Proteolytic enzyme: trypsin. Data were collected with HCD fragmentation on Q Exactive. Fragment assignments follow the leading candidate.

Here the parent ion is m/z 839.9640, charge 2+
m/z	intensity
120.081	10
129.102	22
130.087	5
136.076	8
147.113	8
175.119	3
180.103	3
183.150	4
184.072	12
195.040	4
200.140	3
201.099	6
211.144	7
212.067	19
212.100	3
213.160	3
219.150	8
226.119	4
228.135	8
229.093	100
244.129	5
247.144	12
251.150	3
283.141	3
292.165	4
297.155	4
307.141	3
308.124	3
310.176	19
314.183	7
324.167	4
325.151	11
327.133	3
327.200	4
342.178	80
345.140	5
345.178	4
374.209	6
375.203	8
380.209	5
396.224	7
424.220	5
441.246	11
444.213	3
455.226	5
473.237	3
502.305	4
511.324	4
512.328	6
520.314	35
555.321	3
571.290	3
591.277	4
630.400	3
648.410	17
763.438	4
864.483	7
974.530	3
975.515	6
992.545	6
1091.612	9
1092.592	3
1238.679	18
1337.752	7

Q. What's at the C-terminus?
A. Lysine, written K.

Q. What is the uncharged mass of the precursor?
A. Neutral mass: 1677.913 Da; formula: (m/z − 1.00728) × 2.

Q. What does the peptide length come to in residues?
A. Residue count: 14.

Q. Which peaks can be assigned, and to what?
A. 229.093 is b2, 342.178 is b3, 520.314 is y4, 129.102 is y1-H2O, 212.067 is b2-NH3, 310.176 is y2, 1238.679 is y10, 648.410 is y5, 247.144 is int VF, 325.151 is b3-NH3, 441.246 is b4, 120.081 is immonium F, 1091.612 is y9, 219.150 is int VF-CO, 228.135 is int NL, 147.113 is y1, 136.076 is immonium Y, 375.203 is int FVQ, 1337.752 is y11, 314.183 is a3, 864.483 is y7, 211.144 is int PI, 975.515 is y8-NH3, 992.545 is y8, 374.209 is int PIY, 201.099 is a2, 424.220 is b4-NH3, 130.087 is y1-NH3, 244.129 is int DK, 345.140 is int QTD, 324.167 is b3-H2O, 502.305 is y4-H2O, 763.438 is y6, 345.178 is int TDK, 183.150 is int PI-CO, 292.165 is y2-H2O, 213.160 is int LV, 473.237 is int QTDK, 571.290 is b5-NH3, 444.213 is int VQTD, 200.140 is int NL-CO, 974.530 is y8-H2O

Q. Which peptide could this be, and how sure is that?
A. NNLVFVQTDKPIYK
Match confidence: near certain

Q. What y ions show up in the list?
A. y1, y2, y4, y5, y6, y7, y8, y9, y10 and y11.

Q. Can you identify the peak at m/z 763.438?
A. The signal at m/z 763.438 is annotated y6: the last 6 residues (DKPIYK), charge 1+.

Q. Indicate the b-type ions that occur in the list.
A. b2, b3 and b4.